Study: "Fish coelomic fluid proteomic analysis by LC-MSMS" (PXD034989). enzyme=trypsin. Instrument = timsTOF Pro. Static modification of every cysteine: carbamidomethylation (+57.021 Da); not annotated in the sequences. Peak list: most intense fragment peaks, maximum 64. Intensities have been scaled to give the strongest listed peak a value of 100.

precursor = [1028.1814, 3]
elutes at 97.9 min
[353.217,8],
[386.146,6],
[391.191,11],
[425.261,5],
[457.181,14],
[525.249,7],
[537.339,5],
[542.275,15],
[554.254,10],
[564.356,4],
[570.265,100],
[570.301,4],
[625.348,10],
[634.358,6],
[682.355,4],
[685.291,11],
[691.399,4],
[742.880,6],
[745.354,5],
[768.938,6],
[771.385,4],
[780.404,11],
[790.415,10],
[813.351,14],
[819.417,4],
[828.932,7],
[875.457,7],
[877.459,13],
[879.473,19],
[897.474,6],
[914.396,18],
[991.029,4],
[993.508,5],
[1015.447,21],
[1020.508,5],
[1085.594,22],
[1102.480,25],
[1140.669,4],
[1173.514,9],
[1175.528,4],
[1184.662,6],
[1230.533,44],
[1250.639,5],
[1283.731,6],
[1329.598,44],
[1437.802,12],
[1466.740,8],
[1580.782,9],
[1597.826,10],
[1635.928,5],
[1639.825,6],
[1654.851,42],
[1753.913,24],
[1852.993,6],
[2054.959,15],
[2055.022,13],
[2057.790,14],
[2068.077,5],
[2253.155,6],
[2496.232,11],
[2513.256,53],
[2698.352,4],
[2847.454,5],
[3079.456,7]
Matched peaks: 353.217 is internal PAAL, 386.146 is b4, 391.191 is y3, 457.181 is b5, 537.339 is internal PLVNI, 542.275 is a6, 554.254 is y4, 570.265 is b6, 685.291 is y5, 780.404 is b8, 813.351 is y6, 879.473 is b9, 914.396 is y7, 993.508 is b10, 1015.447 is y8, 1102.480 is y9, 1173.514 is y10, 1230.533 is y11, 1329.598 is y12, 1466.740 is b14-H2O, 1580.782 is y15-H2O, 1597.826 is b15, 1654.851 is b16, 1753.913 is b17, 1852.993 is b18, 2068.077 is b21, 2253.155 is b23-NH3, 2496.232 is y23-NH3, 2513.256 is y23, 2847.454 is y27-H2O
Interpretation: GCPAALPLVNIYNTLGVVGASTTQMYSER (confident)
PTMs: only the fixed ones; Precursor mass error: -1.3 ppm; Matched intensity: 70%; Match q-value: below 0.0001; Observed mass: 3081.522 Da; Residues whose order the peaks leave open: G1-A4, P7-L8, I11-L15, S27-R29